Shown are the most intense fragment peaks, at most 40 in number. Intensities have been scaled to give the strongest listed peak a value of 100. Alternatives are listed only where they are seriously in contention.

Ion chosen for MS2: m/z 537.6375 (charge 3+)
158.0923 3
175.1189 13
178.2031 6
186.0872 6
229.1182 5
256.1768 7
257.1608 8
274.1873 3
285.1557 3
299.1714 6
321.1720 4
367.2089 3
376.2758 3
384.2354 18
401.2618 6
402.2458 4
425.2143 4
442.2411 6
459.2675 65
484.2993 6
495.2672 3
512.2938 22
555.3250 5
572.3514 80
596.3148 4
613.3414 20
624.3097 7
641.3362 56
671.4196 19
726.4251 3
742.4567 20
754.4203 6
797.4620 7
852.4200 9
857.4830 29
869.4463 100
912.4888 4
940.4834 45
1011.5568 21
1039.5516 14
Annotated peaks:
m/z 175.1189: y1+ +R
m/z 274.1873: y2+ +V
m/z 402.2458: y3+ +Q
m/z 459.2675: y4+ +G
m/z 572.3514: y5+ +I
m/z 671.4196: y6+ +V
m/z 742.4567: y7+ +A
m/z 857.4830: y8+ +D
m/z 256.1768: b2+ +RV
m/z 384.2354: b3+ +Q
m/z 512.2938: b4+ +Q
m/z 641.3362: b5+ +E
m/z 321.1720: b5++
m/z 754.4203: b6+ +I
m/z 869.4463: b7+ +D
m/z 940.4834: b8+ +A
m/z 1039.5516: b9+ +V
m/z 158.0923: y1-NH3+
m/z 257.1608: y2-NH3+
m/z 442.2411: y4-NH3+
m/z 555.3250: y5-NH3+
m/z 367.2089: b3-NH3+
m/z 495.2672: b4-NH3+
m/z 624.3097: b5-NH3+
m/z 852.4200: b7-NH3+
m/z 484.2993: a4+
m/z 613.3414: a5+
m/z 726.4251: a6+
m/z 912.4888: a8+
m/z 1011.5568: a9+
m/z 186.0872: internal GQ
m/z 229.1182: internal ID
m/z 285.1557: internal GQV
m/z 299.1714: internal IGQ
Rank 1: RVQQEIDAVIGQVR [almost certain]
Chemical formula: C68H119N23O22 | Calculated mass: 1609.8900 Da | Precursor mass error: +0.4 ppm | Neutral mass: 1609.891 Da

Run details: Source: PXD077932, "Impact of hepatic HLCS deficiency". Derived from Mus musculus. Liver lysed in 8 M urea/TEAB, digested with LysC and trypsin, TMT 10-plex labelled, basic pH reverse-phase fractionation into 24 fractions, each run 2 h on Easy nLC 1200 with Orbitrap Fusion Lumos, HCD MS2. The peptides result from digestion with trypsin. Precursors were fragmented using HCD; instrument: Orbitrap Fusion Lumos.